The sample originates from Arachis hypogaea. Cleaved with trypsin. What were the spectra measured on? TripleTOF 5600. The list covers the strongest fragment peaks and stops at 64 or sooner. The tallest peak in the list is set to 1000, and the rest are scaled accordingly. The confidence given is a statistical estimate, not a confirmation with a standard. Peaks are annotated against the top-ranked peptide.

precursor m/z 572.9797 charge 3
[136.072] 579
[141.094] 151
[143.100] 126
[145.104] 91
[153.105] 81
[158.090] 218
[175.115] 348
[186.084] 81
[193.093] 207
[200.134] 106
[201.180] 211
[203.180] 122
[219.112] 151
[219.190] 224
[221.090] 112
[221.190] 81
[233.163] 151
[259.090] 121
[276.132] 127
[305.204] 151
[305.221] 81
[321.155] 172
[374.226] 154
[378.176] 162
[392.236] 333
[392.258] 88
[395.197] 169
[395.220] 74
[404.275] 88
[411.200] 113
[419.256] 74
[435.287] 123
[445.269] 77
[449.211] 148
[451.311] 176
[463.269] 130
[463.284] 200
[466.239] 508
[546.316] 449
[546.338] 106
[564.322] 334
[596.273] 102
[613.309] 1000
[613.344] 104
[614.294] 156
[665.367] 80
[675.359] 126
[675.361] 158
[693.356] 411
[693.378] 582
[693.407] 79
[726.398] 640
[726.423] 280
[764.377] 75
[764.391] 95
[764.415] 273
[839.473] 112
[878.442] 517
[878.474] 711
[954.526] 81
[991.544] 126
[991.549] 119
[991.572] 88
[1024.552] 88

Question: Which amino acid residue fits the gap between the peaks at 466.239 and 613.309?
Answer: Subtraction gives 147.070, which matches the residue mass of phenylalanine (F) (147.068).

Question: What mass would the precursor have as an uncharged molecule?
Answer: 1715.917 Da, the result of (m/z minus 1.00728) times 3.

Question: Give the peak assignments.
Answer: 395.197 = y3 | 466.239 = y4 | 613.309 = y5 | 726.398 = y6 | 839.473 = y7 | 1024.552 = y9 | 463.284 = b2 | 564.322 = b3 | 693.378 = b4 | 764.415 = b5 | 878.442 = b6 | 991.544 = b7 | 158.090 = y1-NH3 | 321.155 = y2-NH3 | 378.176 = y3-NH3 | 449.211 = y4-NH3 | 596.273 = y5-NH3 | 445.269 = b2-H2O | 546.316 = b3-H2O | 675.361 = b4-H2O | 435.287 = a2 | 219.112 = int. FA | 221.090 = int. GY | 276.132 = int. FAG

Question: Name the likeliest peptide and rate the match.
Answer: (itraq8)-SATEANLLFAGYR
Confidence in the match: secure, 99%

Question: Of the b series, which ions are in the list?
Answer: b2, b3, b4, b5, b6 and b7.